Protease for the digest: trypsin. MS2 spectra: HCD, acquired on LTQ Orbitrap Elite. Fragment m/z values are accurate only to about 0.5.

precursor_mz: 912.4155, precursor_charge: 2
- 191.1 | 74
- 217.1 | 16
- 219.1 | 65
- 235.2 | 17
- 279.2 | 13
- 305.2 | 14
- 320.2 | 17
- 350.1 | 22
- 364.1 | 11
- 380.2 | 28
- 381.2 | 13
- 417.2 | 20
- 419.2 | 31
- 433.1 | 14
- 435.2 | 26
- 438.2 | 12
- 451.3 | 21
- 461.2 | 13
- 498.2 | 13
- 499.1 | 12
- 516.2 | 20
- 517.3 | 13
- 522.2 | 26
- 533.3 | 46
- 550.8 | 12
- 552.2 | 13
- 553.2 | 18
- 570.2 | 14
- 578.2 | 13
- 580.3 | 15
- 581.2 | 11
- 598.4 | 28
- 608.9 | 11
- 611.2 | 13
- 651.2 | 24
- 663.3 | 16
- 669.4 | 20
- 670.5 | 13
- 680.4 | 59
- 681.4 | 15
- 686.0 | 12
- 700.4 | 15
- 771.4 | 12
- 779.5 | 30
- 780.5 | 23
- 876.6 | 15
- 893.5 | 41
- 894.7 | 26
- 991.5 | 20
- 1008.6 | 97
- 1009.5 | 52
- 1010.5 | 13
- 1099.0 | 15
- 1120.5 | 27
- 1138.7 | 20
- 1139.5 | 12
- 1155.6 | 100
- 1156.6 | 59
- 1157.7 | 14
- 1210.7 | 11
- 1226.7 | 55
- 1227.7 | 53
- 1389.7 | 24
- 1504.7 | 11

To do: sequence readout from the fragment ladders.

Given a precursor m/z of 912.4155 and a charge of 2+, the neutral mass equals 1822.816 Da.

Beginning at water plus a proton (19.018), read the y ions from the C-terminus:
y? 305.2: +286.2 = a gap of unknown composition
y? 419.2: +114.0 = N
y? 533.3: +114.1 = N
y? 680.4: +147.1 = F
y? 779.5: +99.1 = V
y? 893.5: +114.0 = N
y? 1008.6: +115.1 = D
y? 1155.6: +147.0 = F
y? 1226.7: +71.1 = A
y? 1389.7: +163.0 = Y
y? 1504.7: +115.0 = D
From the last y ion to the intact peptide (MH+): 319.1 = possibly R + Y (order not shown)

b series, N-terminal residue first, counted from a proton (1.007):
b2 219.1: +218.1 = possibly A + F, or A + M(+15.99), or C + D, or M + S (order not shown)
b3 320.2: +101.1 = T
b4 435.2: +115.0 = D
b5 598.4: +163.2 = Y
b6 669.4: +71.0 = A

Combined: [218.1 Da]TDYAFDNVFNN[286.2 Da]. These steps give only the mass of each gap.

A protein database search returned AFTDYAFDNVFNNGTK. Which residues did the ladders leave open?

218.1 Da is AF, whose residues add up to 218.106.
286.2 Da is GTK, whose residues add up to 286.164.
Peptide mass: 1822.816 Da (calculated).

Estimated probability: 0.99
Ion assignments: 305.2 is y3 | 419.2 is y4 | 533.3 is y5 | 680.4 is y6 | 779.5 is y7 | 893.5 is y8 | 1008.6 is y9 | 1155.6 is y10 | 1226.7 is y11 | 1389.7 is y12 | 1504.7 is y13 | 219.1 is b2 | 320.2 is b3 | 435.2 is b4 | 598.4 is b5 | 669.4 is b6 | 516.2 is y5-NH3 | 663.3 is y6-NH3 | 991.5 is y9-NH3 | 417.2 is b4-H2O | 580.3 is b5-H2O | 191.1 is a2 | 570.2 is a5 | 681.4 is y6+i | 894.7 is y8+i | 1009.5 is y9+i | 1156.6 is y10+i | 1227.7 is y11+i